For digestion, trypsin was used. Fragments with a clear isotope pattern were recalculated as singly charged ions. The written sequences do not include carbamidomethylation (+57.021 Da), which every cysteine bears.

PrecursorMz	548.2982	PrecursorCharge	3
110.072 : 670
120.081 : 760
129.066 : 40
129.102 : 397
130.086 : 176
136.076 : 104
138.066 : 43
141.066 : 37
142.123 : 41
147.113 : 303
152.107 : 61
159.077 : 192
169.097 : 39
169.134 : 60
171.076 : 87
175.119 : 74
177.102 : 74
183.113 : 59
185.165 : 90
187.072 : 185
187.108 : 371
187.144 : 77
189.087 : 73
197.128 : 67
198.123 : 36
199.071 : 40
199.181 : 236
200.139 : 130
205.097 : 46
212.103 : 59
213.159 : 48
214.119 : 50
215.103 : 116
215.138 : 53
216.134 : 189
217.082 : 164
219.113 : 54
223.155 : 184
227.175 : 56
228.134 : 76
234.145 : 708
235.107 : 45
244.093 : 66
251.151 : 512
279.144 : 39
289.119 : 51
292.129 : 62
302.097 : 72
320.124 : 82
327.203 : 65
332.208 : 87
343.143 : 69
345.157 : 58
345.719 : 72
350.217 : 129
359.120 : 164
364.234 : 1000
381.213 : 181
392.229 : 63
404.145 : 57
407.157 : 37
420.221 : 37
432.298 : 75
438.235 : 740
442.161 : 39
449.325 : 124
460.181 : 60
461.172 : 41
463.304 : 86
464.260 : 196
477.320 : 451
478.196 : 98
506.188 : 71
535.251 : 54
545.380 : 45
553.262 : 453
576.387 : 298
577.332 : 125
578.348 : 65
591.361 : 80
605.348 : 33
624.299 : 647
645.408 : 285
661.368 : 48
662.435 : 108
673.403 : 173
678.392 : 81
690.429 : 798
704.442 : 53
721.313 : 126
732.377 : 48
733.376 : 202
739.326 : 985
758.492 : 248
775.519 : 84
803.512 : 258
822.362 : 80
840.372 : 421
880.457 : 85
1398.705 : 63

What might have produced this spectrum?
LLHLVNLTDADGFSK [confident, 99%]

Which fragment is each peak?
imm(H)	110.072
imm(F)	120.081
y_1-H2O	129.102
y_1-NH3	130.086
y_1	147.113
internal DA-CO	159.077
internal GF-CO	177.102
internal LV-CO	185.165
internal DA	187.072
internal LT-CO	187.144
internal TD-CO	189.087
internal LT-H2O	197.128
internal TD-H2O	199.071
a_2	199.181
internal NL-CO	200.139
internal GF	205.097
internal LV	213.159
internal VN	214.119
internal LT	215.138
y_2-H2O	216.134
internal TD	217.082
internal LH-CO	223.155
b_2	227.175
internal NL	228.134
y_2	234.145
internal FS	235.107
internal ADG	244.093
internal LH	251.151
internal GFS	292.129
internal DAD	302.097
internal DGF	320.124
internal LVN	327.203
b_6++	345.719
internal HLV	350.217
internal DADG	359.120
b_3	364.234
y_3	381.213
internal DGFS	407.157
y_4-H2O	420.221
y_4	438.235
a_4	449.325
internal LHLV	463.304
internal HLVN	464.260
b_4	477.320
y_5-H2O	535.251
y_5	553.262
b_5	576.387
y_6	624.299
a_6	662.435
b_6-NH3	673.403
b_6	690.429
y_7-H2O	721.313
y_7	739.326
a_7	775.519
b_7	803.512
y_8-H2O	822.362
y_8	840.372
y_13-H2O	1398.705

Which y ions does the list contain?
y1, y2, y3, y4, y5, y6, y7 and y8.